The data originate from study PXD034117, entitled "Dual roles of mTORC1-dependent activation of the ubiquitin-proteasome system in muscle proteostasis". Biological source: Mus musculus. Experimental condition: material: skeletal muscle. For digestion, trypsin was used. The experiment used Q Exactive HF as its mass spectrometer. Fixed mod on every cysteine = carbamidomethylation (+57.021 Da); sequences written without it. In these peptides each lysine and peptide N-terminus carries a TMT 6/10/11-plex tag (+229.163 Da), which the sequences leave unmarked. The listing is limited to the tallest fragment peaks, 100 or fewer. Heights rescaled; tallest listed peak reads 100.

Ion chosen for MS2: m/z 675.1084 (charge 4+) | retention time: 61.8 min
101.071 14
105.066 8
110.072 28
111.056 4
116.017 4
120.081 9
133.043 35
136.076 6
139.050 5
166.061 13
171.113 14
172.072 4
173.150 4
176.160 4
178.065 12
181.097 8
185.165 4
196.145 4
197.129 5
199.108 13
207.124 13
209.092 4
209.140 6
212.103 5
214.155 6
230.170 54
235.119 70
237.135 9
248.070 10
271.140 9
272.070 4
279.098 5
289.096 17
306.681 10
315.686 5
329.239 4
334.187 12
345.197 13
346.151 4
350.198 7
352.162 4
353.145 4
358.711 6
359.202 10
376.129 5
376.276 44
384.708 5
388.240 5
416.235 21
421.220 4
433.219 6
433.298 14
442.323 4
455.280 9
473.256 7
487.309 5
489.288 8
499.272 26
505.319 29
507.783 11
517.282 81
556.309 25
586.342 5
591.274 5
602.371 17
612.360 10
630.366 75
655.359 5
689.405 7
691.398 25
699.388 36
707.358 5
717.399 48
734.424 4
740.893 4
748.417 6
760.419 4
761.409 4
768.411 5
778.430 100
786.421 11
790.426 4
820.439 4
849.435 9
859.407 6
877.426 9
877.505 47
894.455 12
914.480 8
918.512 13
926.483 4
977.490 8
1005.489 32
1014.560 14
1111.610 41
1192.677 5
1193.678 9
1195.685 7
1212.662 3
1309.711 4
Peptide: DATLSCQIVGNPTPHVSWEK (confidence 0.99)
Error: +1.7 ppm; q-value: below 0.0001; Stretches of unproven order: G10-N11
Fragment matches: 101.071 -> imm Q | 110.072 -> imm H | 133.043 -> imm C(cam) | 171.113 -> int PT-CO | 172.072 -> int GN | 181.097 -> int PT-H2O | 199.108 -> int PT | 207.124 -> int PH-CO | 209.140 -> int HV-CO | 212.103 -> int NP | 230.170 -> whole tag | 235.119 -> int PH | 237.135 -> int HV | 248.070 -> int SC | 271.140 -> int VGN | 289.096 -> int CQ | 334.187 -> int PHV | 345.197 -> b1 | 376.129 -> int SCQ | 376.276 -> y1 | 388.240 -> a2 | 416.235 -> b2 | 421.220 -> int PHVS | 433.219 -> int PTPH | 487.309 -> y2-H2O | 489.288 -> a3 | 499.272 -> b3-H2O | 505.319 -> y2 | 507.783 -> y6^2 | 517.282 -> b3 | 556.309 -> y7^2 | 602.371 -> a4 | 612.360 -> b4-H2O | 630.366 -> b4 | 655.359 -> y9^2 | 689.405 -> a5 | 691.398 -> y3 | 699.388 -> b5-H2O | 717.399 -> b5 | 740.893 -> y11^2 | 760.419 -> y4-H2O | 778.430 -> y4 | 790.426 -> y12^2 | 849.435 -> a6 | 877.426 -> b6 | 877.505 -> y5 | 977.490 -> a7 | 1005.489 -> b7 | 1014.560 -> y6 | 1111.610 -> y7 | 1212.662 -> y8 | 1309.711 -> y9